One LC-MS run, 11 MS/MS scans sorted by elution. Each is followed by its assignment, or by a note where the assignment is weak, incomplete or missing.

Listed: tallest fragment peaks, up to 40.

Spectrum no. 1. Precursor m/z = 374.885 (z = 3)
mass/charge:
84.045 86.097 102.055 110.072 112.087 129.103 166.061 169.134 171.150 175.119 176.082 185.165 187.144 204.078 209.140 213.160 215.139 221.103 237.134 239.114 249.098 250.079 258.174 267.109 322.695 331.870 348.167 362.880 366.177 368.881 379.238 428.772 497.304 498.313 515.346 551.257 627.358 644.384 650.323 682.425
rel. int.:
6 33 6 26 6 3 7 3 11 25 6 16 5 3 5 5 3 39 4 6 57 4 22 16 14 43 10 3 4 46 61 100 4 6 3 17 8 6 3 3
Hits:
1. EHVIEALRR (high)
Fragment ions: 84.045 is E-18 immonium; 86.097 is L/I immonium; 102.055 is a1; 110.072 is H immonium; 112.087 is R-17 immonium; 175.119 is y1; 185.165 is internal VI-28; 209.140 is internal HV-28; 213.160 is internal VI; 237.134 is internal HV; 239.114 is a2; 249.098 is b2-18; 258.174 is y4(2+); 267.109 is b2; 322.695 is y5(2+); 331.870 is y8(3+); 348.167 is b3-18; 366.177 is b3; 368.881 is p-18(3+); 379.238 is y6(2+); 428.772 is y7(2+); 497.304 is y8(2+); 498.313 is y4-17; 515.346 is y4; 627.358 is y5-17; 644.384 is y5

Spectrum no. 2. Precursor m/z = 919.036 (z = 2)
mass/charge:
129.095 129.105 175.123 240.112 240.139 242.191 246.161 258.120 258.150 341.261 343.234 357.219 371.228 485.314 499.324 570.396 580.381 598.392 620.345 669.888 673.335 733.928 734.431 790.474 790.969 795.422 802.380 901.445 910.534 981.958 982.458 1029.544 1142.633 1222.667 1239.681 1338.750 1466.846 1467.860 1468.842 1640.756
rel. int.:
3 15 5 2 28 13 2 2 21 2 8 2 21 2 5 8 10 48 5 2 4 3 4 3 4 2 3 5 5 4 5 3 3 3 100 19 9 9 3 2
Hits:
1. GTVIKVPLKVEQANNAR (high)
Fragment ions: 240.139 is b3-18; 246.161 is y2; 258.150 is b3; 343.234 is a4; 371.228 is b4; 499.324 is b5; 570.396 is a6; 580.381 is b6-18; 598.392 is b6; 620.345 is y11(2+); 669.888 is y12(2+); 673.335 is y6; 733.928 is y13(2+); 734.431 is y13(2+)+i; 790.474 is y14(2+); 790.969 is y14(2+)+i; 802.380 is y7; 901.445 is y8; 910.534 is p-17(2+); 1029.544 is y9; 1142.633 is y10; 1222.667 is y11-17; 1239.681 is y11; 1338.750 is y12; 1466.846 is y13; 1467.860 is y13+i

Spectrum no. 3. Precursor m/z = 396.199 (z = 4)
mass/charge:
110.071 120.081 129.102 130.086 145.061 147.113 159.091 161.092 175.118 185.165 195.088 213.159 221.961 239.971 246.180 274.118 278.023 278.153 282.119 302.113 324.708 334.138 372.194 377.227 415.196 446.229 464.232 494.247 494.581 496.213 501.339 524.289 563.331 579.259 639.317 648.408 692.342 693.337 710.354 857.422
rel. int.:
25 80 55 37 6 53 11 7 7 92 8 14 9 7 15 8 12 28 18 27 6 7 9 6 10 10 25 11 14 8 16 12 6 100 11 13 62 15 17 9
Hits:
1. TSGHVDKFADFMVK (high)
Fragment ions: 110.071 is H immonium; 120.081 is F immonium; 129.102 is y1-18; 130.086 is y1-17; 145.061 is internal SG; 147.113 is y1; 161.092 is a2; 195.088 is internal GH; 246.180 is y2; 282.119 is internal SGH; 334.138 is internal FAD; 446.229 is y11(3+); 494.247 is y13(3+); 494.581 is y13(3+)+i; 524.289 is y4; 639.317 is y5; 692.342 is y6-18; 710.354 is y6; 857.422 is y7

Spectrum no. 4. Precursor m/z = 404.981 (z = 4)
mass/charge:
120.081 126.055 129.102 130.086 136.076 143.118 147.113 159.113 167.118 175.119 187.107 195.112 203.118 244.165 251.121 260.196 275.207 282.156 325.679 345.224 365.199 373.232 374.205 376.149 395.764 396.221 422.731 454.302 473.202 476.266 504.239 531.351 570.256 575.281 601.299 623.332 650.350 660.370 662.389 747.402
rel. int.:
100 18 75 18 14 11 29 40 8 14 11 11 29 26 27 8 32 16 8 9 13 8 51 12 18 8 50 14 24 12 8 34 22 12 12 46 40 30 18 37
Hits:
1. LKVFDGIPPPYDKK (fairly high)
Fragment ions: 120.081 is F immonium; 129.102 is y1-18; 130.086 is y1-17; 136.076 is Y immonium; 147.113 is y1; 167.118 is internal PP-28; 187.107 is y3-17(2+); 195.112 is internal PP; 275.207 is y2; 282.156 is y7(3+); 325.679 is y5(2+); 365.199 is y6-18(2+); 374.205 is y6(2+); 376.149 is internal PYD; 422.731 is y7(2+); 473.202 is internal PPYD; 570.256 is internal PPPYD; 601.299 is internal PPYDK; 650.350 is y5; 660.370 is b6; 747.402 is y6

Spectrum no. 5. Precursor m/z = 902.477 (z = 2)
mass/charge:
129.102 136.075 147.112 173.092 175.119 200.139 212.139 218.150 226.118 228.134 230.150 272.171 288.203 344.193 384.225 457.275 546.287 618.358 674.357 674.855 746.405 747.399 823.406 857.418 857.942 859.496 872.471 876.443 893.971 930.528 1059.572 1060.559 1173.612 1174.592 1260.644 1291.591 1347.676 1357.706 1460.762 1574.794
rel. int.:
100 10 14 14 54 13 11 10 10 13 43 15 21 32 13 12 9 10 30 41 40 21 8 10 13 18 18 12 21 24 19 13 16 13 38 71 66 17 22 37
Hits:
1. TKNLSSNEAISLEEIR (high)
Fragment ions: 175.119 is y1; 200.139 is internal NL-28; 212.139 is b2-18; 228.134 is internal NL; 230.150 is b2; 288.203 is y2; 344.193 is b3; 457.275 is b4; 546.287 is y4; 746.405 is y6; 859.496 is y7; 893.971 is p-17(2+); 930.528 is y8; 1059.572 is y9; 1173.612 is y10; 1260.644 is y11; 1347.676 is y12; 1460.762 is y13; 1574.794 is y14

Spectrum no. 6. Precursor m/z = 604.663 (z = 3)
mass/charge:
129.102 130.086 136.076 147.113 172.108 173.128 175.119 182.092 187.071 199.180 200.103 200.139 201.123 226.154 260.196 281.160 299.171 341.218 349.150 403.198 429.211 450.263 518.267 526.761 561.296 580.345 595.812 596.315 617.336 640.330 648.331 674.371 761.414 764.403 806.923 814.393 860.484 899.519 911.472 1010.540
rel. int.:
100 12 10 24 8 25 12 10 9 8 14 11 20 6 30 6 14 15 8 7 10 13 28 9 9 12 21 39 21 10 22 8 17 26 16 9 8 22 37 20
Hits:
1. AKGEVDVDVPKLEGDLK (fairly high)
Fragment ions: 129.102 is y1-18; 130.086 is y1-17; 147.113 is y1; 200.139 is b2; 260.196 is y2; 450.263 is y8(2+); 640.330 is internal PKLEGD; 674.371 is y6; 806.923 is y15(2+); 814.393 is b8; 899.519 is y8

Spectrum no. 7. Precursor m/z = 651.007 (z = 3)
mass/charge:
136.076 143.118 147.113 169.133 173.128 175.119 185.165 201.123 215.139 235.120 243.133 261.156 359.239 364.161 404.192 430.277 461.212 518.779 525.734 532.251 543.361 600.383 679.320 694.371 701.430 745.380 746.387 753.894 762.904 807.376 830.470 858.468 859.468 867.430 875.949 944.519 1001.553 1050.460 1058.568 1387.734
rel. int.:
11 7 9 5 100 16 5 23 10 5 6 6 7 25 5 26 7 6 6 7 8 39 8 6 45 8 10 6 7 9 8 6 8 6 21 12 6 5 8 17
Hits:
1. SLPEHPAFQNETGIAALR (high)
Fragment ions: 173.128 is a2; 175.119 is y1; 201.123 is b2; 235.120 is internal HP; 359.239 is y3; 364.161 is internal PEH; 430.277 is y4; 461.212 is internal PEHP; 532.251 is internal PEHPA; 543.361 is y5; 600.383 is y6; 679.320 is internal PEHPAF; 694.371 is y13(2+); 701.430 is y7; 753.894 is y14-18(2+); 762.904 is y14(2+); 830.470 is y8; 867.430 is y16-17(2+); 875.949 is y16(2+); 944.519 is y9; 1387.734 is y13

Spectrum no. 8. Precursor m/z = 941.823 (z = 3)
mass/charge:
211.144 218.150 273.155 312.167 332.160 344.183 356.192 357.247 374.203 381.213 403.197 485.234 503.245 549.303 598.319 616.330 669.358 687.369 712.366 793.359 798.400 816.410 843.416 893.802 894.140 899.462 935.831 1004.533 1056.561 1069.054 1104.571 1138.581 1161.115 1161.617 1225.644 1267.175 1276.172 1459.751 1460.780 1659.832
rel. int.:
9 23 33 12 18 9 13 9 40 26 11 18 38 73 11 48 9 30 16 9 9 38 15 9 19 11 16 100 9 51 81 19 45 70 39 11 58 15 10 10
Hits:
1. SGKTELAEPIAIRPTSETVMYPAYAK (fairly high)
Fragment ions: 211.144 is internal PI; 218.150 is y2; 273.155 is b3; 332.160 is internal YPA; 344.183 is internal TEL; 356.192 is b4-18; 374.203 is b4; 381.213 is y3; 403.197 is internal PAYA; 485.234 is b5-18; 503.245 is b5; 549.303 is y5; 598.319 is b6-18; 616.330 is b6; 669.358 is b7-18; 687.369 is b7; 712.366 is y6; 798.400 is b8-18; 816.410 is b8; 893.802 is y24(3+); 894.140 is y24(3+)+i; 899.462 is y16(2+); 1004.533 is y18(2+); 1056.561 is b20(2+); 1069.054 is y19(2+); 1104.571 is y20(2+); 1161.115 is y21(2+); 1161.617 is y21(2+)+i; 1225.644 is y22(2+)

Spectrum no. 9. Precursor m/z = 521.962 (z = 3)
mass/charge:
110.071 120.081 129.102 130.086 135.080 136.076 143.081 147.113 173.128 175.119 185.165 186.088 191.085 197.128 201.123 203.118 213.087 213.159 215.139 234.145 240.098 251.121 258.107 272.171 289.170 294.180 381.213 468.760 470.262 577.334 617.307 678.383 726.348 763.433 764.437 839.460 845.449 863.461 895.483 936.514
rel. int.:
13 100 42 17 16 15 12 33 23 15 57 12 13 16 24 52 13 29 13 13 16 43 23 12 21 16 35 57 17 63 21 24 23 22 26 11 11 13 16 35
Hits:
1. APKISMPDVDLHLK (low)
Fragment ions: 110.071 is H immonium; 129.102 is y1-18; 130.086 is y1-17; 147.113 is y1; 197.128 is b4-17(2+); 468.760 is y8(2+); 839.460 is y7; 936.514 is y8

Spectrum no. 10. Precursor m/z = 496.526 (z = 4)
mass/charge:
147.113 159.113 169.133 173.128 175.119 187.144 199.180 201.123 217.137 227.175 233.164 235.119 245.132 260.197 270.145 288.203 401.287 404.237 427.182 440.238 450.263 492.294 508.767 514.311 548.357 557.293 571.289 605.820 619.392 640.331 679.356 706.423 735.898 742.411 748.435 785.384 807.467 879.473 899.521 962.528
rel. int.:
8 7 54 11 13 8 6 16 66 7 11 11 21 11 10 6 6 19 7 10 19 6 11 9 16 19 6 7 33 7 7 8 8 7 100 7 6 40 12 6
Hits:
1. VKMPDVDISVPKIEGDLK (fairly high)
Fragment ions: 147.113 is y1; 260.197 is y2; 450.263 is y8(2+); 571.289 is b5; 785.384 is b7; 899.521 is y8

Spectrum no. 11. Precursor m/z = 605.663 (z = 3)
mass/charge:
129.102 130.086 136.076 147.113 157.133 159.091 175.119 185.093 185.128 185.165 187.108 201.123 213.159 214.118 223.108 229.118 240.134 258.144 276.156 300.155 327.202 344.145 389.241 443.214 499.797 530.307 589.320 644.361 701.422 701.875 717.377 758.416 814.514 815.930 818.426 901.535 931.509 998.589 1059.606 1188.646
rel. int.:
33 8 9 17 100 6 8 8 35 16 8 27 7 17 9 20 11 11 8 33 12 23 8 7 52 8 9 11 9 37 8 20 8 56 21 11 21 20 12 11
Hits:
1. ALDIDVEKLTQAELEK (high)
Fragment ions: 129.102 is y1-18; 130.086 is y1-17; 147.113 is y1; 157.133 is a2; 185.128 is b2; 201.123 is internal LD-28; 229.118 is internal LD; 258.144 is y2-18; 276.156 is y2; 300.155 is b3; 344.145 is internal DID; 389.241 is y3; 443.214 is internal DIDV; 530.307 is y9(2+); 589.320 is y5; 644.361 is y11(2+); 701.875 is y12(2+); 717.377 is y6; 758.416 is y13(2+); 815.930 is y14(2+); 818.426 is y7; 931.509 is y8; 1059.606 is y9; 1188.646 is y10

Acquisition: Organisms in this study: Homo sapiens and Mus musculus. Enzymatic digestion was performed using trypsin. MS instrument: Q Exactive.